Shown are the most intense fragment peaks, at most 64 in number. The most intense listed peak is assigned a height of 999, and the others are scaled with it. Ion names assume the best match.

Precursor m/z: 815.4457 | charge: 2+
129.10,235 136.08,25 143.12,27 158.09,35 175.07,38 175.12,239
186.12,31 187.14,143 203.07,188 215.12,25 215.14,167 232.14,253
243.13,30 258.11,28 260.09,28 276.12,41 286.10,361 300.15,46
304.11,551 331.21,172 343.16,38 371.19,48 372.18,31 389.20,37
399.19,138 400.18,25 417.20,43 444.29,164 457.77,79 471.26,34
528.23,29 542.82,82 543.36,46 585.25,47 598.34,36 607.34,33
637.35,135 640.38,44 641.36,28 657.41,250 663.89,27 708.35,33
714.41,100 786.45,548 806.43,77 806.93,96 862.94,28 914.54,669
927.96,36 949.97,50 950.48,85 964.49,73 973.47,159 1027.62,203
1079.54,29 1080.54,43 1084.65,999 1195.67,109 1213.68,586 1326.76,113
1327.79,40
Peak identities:
- y1, 175.12
- y2, 232.14
- y3, 331.21
- y4, 444.29
- y5, 543.36
- y6, 657.41
- y7, 786.45
- y8, 914.54
- y8++, 457.77
- y9, 1027.62
- y10, 1084.65
- y10++, 542.82
- y11, 1213.68
- y11++, 607.34
- y12, 1326.76
- y12++, 663.89
- y13++, 714.41
- b2, 203.07
- b3, 304.11
- b4, 417.20
- b9, 973.47
- y1-NH3, 158.09
- y2-NH3, 215.12
- y6-NH3, 640.38
- y11-H2O, 1195.67
- y11-H2O++, 598.34
- b3-H2O, 286.10
- b4-H2O, 399.19
- b5-H2O, 528.23
- b6-H2O, 585.25
- a2, 175.07
- a3, 276.12
- a4, 389.20
- precursor-H2O++, 806.43
- precursor-NH3++, 806.93
- int(TL-CO), 187.14
- int(TL), 215.14
- int(LE), 243.13
- int(LEG), 300.15
- int(ENV), 343.16
- int(KENV), 471.26
Hits:
- SDTLEGLKENVIVGR: 99%
Modified residues: none | Formula: C69H120N20O25 | Theoretical neutral mass: 1628.8733 Da | Precursor mass error: +2.1 ppm | Share of listed intensity explained: 87% | Protein: DNA-directed RNA polymerase subunit beta' (rpoC, N0BDJ5) | Residues: 1335-1349

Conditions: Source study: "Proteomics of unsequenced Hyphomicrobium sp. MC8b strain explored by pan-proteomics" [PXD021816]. The sample is from Hyphomicrobium sp. MC8b. Recorded for this sample: strain: MC8b; material: cells; medium: mineral minimal medium; time: exponential phase; genome: PRJEB40967. The peptides result from digestion with trypsin. Measured on Q Exactive HF.